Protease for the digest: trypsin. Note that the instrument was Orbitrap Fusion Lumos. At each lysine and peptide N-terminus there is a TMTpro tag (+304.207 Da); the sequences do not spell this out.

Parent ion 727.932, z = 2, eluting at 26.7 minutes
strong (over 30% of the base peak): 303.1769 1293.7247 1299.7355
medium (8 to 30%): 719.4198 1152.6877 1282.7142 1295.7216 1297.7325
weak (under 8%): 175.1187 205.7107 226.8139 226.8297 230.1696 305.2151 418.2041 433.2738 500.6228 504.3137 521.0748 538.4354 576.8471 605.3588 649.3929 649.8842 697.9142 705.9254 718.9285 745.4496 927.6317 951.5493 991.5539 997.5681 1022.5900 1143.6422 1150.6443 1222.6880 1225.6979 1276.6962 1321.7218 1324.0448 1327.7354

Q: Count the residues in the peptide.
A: The peptide is 8 residues long.

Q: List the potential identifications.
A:
  QATKDAGR: 99%

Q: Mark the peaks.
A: 175.1187 = y1, 303.1769 = y3, 418.2041 = y4, 951.5493 = y6, 1022.5900 = y7, 433.2738 = b1, 504.3137 = b2, 605.3588 = b3, 1152.6877 = b5, 576.8471 = b5 2+, 718.9285 = precursor-H2O 2+, 719.4198 = precursor-NH3 2+, 305.2151 = whole tag

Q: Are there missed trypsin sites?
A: 1 missed: after K4.

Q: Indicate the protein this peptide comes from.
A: Chaperone protein DnaK (dnaK, Q6MNF8), residues 149 to 156.

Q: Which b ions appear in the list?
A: b1, b2, b3 and b5.

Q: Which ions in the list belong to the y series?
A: y1, y3, y4, y6 and y7.